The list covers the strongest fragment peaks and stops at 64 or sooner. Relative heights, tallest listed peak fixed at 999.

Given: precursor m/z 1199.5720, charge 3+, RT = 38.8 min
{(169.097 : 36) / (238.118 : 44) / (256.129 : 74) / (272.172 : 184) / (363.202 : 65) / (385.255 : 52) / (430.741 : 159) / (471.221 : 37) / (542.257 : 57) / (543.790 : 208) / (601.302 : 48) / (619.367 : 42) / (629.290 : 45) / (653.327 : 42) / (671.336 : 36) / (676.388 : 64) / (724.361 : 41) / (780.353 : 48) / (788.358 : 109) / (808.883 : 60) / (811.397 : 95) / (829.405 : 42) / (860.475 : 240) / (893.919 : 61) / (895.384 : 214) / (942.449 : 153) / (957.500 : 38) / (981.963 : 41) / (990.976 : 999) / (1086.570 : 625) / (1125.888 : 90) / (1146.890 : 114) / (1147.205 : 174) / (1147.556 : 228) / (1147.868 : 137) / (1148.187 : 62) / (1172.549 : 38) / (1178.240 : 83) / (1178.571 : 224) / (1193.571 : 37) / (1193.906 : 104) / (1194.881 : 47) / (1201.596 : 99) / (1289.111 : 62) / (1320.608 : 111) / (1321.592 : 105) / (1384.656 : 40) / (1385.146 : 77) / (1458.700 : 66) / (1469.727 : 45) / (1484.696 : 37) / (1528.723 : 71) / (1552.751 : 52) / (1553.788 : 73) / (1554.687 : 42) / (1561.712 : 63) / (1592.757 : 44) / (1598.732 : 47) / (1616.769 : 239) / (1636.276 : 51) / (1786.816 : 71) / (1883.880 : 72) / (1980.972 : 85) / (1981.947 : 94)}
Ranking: {"ASPASGASSIKPEASQM[Oxidation]PPPAGGTSDDPEPSGPHLPR": 0.99}
Mods: oxidation on M17; Molecular formula: C151H238N44O56S; Calculated monoisotopic mass: 3595.6849 Da; Precursor error: +2.6 ppm; Protein: Epithelial sodium channel subunit delta (SCNN1D, P51172); Position in protein: 739-775; Organism: Homo sapiens
Peak identities:
y(20)++: 990.976
y(10): 1086.570
y(8): 860.475
b(17): 1616.769
p-CH4SO+++ isotope: 1178.571
y(10)++: 543.790
y(2): 272.172
y(8)++: 430.741
y(19)++: 942.449
y(26)++: 1320.608
p-H2O+++ isotope: 1193.906
y(11): 1201.596
b(10)-H2O: 811.397
p-CH4SO+++: 1178.240
y(27)++ isotope: 1385.146
b(3): 256.129
y(19): 1883.880
int PPPA: 363.202
y(6): 676.388
y(15): 1561.712
y(18)++: 893.919
b(17)++: 808.883
b(7): 542.257
b(17)-CH4SO: 1552.751
y(3): 385.255
y(11)++: 601.302
b(8): 629.290
b(16): 1469.727
b(3)-H2O: 238.118
y(5): 619.367
b(10): 829.405
y(20)-H2O++: 981.963
y(27)++: 1384.656
b(11): 957.500
p-H2O+++: 1193.571
y(29)++: 1484.696
b(6): 471.221
int PA: 169.097
b(15)++: 671.336

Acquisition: Taxon: Homo sapiens. Protease: trypsin. Peptide fragmentation: HCD.